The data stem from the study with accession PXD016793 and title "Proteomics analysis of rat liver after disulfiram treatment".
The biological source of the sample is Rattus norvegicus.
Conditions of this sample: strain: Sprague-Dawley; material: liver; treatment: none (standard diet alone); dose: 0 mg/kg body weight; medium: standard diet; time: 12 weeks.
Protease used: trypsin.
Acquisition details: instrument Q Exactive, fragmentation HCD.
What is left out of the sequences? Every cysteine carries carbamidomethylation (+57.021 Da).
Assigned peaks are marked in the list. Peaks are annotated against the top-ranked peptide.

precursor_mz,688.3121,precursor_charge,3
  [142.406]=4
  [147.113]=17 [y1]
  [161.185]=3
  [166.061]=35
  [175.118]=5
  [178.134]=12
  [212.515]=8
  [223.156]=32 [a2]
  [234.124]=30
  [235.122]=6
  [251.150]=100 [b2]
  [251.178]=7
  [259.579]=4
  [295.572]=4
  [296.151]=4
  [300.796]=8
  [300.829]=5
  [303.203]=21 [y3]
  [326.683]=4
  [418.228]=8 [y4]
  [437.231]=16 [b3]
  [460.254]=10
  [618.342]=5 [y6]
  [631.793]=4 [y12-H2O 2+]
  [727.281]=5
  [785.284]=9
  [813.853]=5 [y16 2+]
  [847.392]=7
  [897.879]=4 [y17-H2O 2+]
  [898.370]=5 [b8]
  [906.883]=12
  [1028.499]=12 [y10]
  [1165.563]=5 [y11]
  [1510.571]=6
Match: LHWGSSDDHGSEHTVDGVK, high, 90%
Formula: C87H127N27O32 | Precursor error: +0.2 ppm | Share of listed intensity explained: 56% | Bond coverage: 8 of 18 | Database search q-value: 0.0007 | From protein: Carbonic anhydrase 3 (Ca3, P14141) | Taxon: Rattus norvegicus